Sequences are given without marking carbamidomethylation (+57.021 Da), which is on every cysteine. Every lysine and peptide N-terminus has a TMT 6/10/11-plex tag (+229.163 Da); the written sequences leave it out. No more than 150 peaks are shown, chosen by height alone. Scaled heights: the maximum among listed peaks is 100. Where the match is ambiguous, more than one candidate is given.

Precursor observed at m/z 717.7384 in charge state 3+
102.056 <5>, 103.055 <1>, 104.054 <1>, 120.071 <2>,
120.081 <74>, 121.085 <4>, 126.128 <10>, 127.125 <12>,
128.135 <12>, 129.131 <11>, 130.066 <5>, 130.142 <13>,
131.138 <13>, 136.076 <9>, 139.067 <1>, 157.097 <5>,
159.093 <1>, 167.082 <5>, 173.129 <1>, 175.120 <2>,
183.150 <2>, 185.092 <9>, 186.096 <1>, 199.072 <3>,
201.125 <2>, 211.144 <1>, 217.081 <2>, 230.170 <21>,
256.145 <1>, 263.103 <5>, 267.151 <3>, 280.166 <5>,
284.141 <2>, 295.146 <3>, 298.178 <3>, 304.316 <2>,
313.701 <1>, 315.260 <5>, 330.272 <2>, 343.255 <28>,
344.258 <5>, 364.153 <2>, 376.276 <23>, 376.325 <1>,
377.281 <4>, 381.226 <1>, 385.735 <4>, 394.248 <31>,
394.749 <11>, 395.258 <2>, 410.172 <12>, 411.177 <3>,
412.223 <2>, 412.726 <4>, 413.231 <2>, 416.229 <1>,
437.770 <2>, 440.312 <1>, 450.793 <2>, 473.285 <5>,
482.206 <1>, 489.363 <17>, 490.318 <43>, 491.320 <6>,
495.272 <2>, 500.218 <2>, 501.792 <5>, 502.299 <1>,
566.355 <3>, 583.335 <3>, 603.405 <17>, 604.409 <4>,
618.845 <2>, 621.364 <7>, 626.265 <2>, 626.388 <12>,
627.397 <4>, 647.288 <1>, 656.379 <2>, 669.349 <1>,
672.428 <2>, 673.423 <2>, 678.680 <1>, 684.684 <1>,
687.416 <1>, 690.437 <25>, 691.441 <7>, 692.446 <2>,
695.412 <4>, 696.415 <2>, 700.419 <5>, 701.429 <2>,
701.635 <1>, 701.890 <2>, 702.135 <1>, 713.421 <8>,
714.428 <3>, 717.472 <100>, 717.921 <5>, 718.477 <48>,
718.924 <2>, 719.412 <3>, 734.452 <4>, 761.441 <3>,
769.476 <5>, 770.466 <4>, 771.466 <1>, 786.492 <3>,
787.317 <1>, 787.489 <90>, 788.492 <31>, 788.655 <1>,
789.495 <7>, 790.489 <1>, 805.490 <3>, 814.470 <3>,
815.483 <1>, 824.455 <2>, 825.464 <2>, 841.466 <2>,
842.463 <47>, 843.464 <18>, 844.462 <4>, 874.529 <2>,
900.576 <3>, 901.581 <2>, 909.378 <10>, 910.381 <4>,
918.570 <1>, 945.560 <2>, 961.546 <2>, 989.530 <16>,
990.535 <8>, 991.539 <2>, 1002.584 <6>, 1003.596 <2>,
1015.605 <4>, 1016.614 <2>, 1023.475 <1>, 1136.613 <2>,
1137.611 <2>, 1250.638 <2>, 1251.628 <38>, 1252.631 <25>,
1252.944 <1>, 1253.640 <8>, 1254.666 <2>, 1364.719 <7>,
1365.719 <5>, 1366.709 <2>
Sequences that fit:
1. IPWSEFFDLPSLNK: 0.99
Modified residues: only the fixed ones
Formula: C98[13C]8H157N19[15N]2O26
Monoisotopic mass: 2150.1818 Da
Mass error: +5.4 ppm
Intensity explained: 72%
Bond coverage: 13 of 13
Precursor neutral mass: 2150.193 Da
Order taken from the database: none
Fragment ions: 102.056: Imm-E, 120.081: Imm-F, 121.085: Imm-F 13C, 126.128: reporter ion, 127.125: reporter ion, 128.135: reporter ion, 129.131: reporter ion, 130.142: reporter ion, 131.138: reporter ion, 157.097: PS-CO internal, 159.093: Imm-W, 167.082: PS-H2O internal, 173.129: SL-CO internal, 183.150: LP-CO internal, 185.092: PS internal, 186.096: PS internal 13C, 199.072: SE-H2O internal, 201.125: SL internal, 211.144: LP internal, 217.081: SE internal, 230.170: whole tag, 256.145: PW-CO internal, 263.103: FD internal, 267.151: FF-CO internal, 280.166: LPS-H2O internal, 284.141: PW internal, 295.146: FF internal, 298.178: LPS internal, 315.260: a_1, 343.255: b_1, 344.258: b_1 13C, 364.153: SEF internal, 376.276: y_1, 377.281: y_1 13C, 385.735: y_5-NH3(2+), 394.248: y_5(2+), 394.749: y_5(2+) 13C, 410.172: FFD internal, 411.177: FFD internal 13C, 412.223: PSLN internal, 440.312: b_2, 450.793: y_6(2+), 490.318: y_2, 491.320: y_2 13C, 500.218: PWSE internal, 603.405: y_3, 604.409: y_3 13C, 626.388: b_3, 627.397: b_3 13C, 647.288: PWSEF internal, 672.428: y_4-H2O, 690.437: y_4, 691.441: y_4 13C, 692.446: y_4 13C2, 695.412: b_4-H2O, 696.415: b_4-H2O 13C, 713.421: b_4, 714.428: b_4 13C, 769.476: y_5-H2O, 770.466: y_5-NH3, 771.466: y_5-NH3 13C, 787.489: y_5, 788.492: y_5 13C, 789.495: y_5 13C2, 814.470: a_5, 824.455: b_5-H2O, 825.464: b_5-H2O 13C, 842.463: b_5, 843.464: b_5 13C, 844.462: b_5 13C2, 900.576: y_6, 901.581: y_6 13C, 989.530: b_6, 990.535: b_6 13C, 991.539: b_6 13C2, 1015.605: y_7, 1016.614: y_7 13C, 1136.613: b_7, 1137.611: b_7 13C, 1251.628: b_8, 1252.631: b_8 13C, 1253.640: b_8 13C2, 1364.719: b_9, 1365.719: b_9 13C

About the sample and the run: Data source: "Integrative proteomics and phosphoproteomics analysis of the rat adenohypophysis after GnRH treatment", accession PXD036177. The sample was sourced from Rattus norvegicus. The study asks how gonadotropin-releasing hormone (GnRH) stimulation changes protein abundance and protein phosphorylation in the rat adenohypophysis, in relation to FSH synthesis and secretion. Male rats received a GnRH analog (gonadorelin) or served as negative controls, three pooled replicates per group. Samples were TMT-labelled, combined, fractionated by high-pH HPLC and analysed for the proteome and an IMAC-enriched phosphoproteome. Sample conditions: material: adenohypophysis; multiplexed conditions: negative control and GnRH (gonadorelin) treated. The peptides result from digestion with trypsin. Instrument: Q Exactive HF (fragmentation by HCD).